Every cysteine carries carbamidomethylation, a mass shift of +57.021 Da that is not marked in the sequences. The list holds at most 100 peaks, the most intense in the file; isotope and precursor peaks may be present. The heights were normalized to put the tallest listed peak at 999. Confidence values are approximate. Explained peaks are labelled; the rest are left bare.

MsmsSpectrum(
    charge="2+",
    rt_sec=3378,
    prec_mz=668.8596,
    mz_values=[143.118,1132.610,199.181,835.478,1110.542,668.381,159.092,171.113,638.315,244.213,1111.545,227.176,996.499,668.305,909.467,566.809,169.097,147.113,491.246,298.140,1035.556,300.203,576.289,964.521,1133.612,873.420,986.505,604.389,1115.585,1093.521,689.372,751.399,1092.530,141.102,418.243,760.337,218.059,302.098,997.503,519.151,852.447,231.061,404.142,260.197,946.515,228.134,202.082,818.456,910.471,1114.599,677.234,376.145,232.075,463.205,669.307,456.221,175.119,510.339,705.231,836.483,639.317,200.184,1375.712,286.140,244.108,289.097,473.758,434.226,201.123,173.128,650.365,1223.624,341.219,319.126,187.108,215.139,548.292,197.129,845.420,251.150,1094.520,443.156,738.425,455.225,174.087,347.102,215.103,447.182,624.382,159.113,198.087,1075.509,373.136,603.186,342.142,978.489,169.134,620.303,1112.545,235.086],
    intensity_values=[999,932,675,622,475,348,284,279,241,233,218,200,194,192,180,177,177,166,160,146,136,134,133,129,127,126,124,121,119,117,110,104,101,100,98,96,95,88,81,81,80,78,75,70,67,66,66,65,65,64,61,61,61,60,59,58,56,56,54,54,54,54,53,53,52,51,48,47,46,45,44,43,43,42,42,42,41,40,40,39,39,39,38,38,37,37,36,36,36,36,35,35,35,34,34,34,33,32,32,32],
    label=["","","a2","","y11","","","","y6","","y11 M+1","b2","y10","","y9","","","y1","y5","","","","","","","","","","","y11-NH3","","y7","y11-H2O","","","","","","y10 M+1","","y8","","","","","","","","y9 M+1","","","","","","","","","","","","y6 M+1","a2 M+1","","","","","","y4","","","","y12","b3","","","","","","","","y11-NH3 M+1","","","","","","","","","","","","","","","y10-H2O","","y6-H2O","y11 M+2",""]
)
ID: IINSGTIFGGTEK
Estimated confidence: secure, 99%
Formula: C59H97N15O20
Calculated mass: 1335.7034 Da
Mass error: +0.9 ppm
Source protein: Uncharacterized protein (EHI_166360, C4M7E3)
Organism: Entamoeba histolytica
Residues the ladder does not order: G10-E12
Probable second peptide in the scan: AVDDACGWPAEPNNHLLK/3 at m/z 669.65, with b2 171.113, y2 260.197, b3 286.140, y4 510.339, y5 624.382, y6 738.425, y7 835.478, y8 964.521, y9 1035.556, y10 1132.610, y12 1375.712

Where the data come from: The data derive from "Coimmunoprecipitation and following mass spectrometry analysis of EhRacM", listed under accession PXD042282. The biological material was derived from Entamoeba histolytica HM-1:IMSS. The sample: strain: HM-1:IMSS; material: trophozoites; genotype: empty vector (pEhEx-HA mock); treatment: DSP crosslinking; medium: BIS medium; extract: anti-HA co-immunoprecipitation eluate. Proteins were subjected to digestion with trypsin. Measurements were performed with Orbitrap Fusion Lumos as the instrument.